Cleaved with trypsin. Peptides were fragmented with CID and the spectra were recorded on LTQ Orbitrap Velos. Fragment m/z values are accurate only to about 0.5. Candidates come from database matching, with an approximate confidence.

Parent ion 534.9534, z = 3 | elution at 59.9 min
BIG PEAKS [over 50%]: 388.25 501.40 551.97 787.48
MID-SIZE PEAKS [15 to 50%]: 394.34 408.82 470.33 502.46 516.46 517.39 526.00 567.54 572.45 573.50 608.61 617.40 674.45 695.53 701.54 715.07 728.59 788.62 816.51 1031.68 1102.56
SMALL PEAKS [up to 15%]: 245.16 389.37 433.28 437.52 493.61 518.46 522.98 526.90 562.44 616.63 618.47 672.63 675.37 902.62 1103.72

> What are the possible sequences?
IQEVFGIDEAINVR
Assignment confidence: very high, 99%

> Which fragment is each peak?
388.25: y3
501.40: y4
572.45: y5
701.54: y6
816.51: y7
408.82: y7²⁺
567.54: y10²⁺
470.33: b4
617.40: b5
674.45: b6
787.48: b7
394.34: b7²⁺
902.62: b8
1031.68: b9
516.46: b9²⁺
1102.56: b10
551.97: b10²⁺
608.61: b11²⁺
715.07: b13²⁺
672.63: y12-H2O²⁺
389.37: y3 M+1
502.46: y4 M+1
573.50: y5 M+1
618.47: b5 M+1
675.37: b6 M+1
788.62: b7 M+1
1103.72: b10 M+1

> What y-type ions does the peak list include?
y3, y4, y5, y6, y7 and y10.